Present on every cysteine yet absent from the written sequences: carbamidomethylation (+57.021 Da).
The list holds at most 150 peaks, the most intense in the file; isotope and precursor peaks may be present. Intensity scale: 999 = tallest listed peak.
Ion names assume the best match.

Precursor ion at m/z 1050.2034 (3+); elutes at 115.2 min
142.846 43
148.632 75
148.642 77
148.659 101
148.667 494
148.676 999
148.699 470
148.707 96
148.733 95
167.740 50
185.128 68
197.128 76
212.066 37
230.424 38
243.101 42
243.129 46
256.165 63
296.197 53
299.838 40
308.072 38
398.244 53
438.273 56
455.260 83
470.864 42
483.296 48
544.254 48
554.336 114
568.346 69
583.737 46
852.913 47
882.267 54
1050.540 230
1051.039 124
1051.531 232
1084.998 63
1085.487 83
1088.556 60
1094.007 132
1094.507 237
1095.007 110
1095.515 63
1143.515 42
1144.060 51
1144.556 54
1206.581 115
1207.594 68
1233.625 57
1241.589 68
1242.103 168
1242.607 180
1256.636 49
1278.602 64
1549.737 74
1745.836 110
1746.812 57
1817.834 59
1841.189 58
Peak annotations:
y15+	1745.84
y20++	1094.01
y21++	1143.52
y23++	1241.59
b2+	185.13
b3+	256.17
b7+	568.35
y20-H2O++	1085.00
y20++ iso1	1094.51
y20++ iso2	1095.01
y20++ iso3	1095.52
Interpretation: AIAIAAGVPVVPGTDAPITSLHEAHEFSNTY (confidence 0.60); else another sequence or form (confidence 0.40)
Measured neutral mass: 3147.588 Da

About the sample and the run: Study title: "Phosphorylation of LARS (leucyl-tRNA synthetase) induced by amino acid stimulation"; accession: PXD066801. Organism: Homo sapiens. Conditions of this sample: strain: HEK293T; material: cells; genotype: overexpression of FLAG-tagged LARS; extract: anti-FLAG affinity purification, in-gel digest of LARS band. The proteins were cleaved with trypsin. Instrument = Orbitrap Eclipse.